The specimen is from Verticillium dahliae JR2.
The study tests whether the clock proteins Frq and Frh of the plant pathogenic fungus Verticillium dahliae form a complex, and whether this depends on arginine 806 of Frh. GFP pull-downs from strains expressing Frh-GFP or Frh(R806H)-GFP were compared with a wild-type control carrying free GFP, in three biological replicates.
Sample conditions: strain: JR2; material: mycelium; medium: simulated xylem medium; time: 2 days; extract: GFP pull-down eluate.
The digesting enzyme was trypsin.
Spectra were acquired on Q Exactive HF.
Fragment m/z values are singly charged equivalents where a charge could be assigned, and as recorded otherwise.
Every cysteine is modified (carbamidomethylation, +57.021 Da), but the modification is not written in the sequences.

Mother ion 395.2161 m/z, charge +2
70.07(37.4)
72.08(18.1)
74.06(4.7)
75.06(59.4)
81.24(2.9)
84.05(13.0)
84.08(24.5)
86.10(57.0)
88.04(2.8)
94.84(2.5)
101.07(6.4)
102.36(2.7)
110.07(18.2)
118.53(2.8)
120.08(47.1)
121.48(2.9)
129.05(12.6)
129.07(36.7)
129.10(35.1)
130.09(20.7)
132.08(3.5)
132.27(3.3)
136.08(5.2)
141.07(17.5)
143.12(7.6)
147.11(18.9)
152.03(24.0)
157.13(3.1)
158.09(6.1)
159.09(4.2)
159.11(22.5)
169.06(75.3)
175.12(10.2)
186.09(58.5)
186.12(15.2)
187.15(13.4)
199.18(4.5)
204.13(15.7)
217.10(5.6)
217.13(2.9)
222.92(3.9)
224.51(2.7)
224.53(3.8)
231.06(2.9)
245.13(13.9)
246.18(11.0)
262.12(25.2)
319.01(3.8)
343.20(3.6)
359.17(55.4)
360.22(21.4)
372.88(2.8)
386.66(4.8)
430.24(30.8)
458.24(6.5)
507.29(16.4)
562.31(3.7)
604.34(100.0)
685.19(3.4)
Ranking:
- GQPFNVK (98%)
Formula: C36H56N10O10
Share of listed intensity explained: 59%
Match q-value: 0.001
Neutral mass: 788.418 Da
Order taken from the database: G1-Q2
Marked peaks: y5 604.34, b2-17 169.06, b2 186.09, int PFN 359.17, imm F 120.08, imm P 70.07, y1-18 129.10, int FN 262.12, imm K-17 84.08, y3 360.22, y1-17 130.09, y1 147.11, imm V 72.08, y4 507.29, int PF 245.13, imm Q-17 84.05, y2 246.18, int PFNV 458.24, imm Q 101.07, a2 158.09, y3-17 343.20, int PF-28 217.13